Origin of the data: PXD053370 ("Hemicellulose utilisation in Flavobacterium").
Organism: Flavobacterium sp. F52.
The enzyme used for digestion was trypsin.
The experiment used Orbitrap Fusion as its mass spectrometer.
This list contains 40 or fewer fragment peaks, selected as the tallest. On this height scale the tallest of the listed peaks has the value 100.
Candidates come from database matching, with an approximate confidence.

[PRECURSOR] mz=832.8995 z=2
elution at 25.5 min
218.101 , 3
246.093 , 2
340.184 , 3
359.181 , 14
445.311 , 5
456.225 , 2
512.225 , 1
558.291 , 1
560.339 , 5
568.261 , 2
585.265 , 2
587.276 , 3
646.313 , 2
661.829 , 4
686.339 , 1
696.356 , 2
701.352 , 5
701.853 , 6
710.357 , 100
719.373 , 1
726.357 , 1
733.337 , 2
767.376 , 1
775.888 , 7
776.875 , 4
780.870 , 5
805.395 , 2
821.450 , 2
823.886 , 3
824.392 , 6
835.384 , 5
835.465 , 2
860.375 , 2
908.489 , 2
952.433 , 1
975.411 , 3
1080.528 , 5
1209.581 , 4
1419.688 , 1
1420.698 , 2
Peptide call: NMPLEGDSNFDGLKK
Probability: 99%
Close rivals: none
PTMs: none
Chemical formula: C71H113N19O25S
Calculated mass: 1663.7876 Da
Precursor mass error: -1.9 ppm
Matched intensity: 74%
Backbone bonds with an ion: 9 of 14
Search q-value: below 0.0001
Source protein: D-isomer specific 2-hydroxyacid dehydrogenase (NU08_3913, A0A444VTN4)
Precursor neutral mass: 1663.784 Da
Residues whose order the peaks leave open: G6-D7, N9-F10, G12-K15
Annotation: 246.09 = b2 | 340.18 = PLE internal | 445.31 = y4 | 456.23 = b4 | 560.34 = y5 | 585.27 = b5 | 661.83 = y12++ | 701.35 = y13-H2O++ | 701.85 = y13-NH3++ | 710.36 = y13++ | 767.38 = y14-NH3++ | 775.89 = y14++ | 821.45 = y7 | 823.89 = parent-H2O++ | 824.39 = parent-NH3++ | 908.49 = y8 | 1080.53 = y10 | 1209.58 = y11 | 1419.69 = y13 | 1420.70 = y13 iso1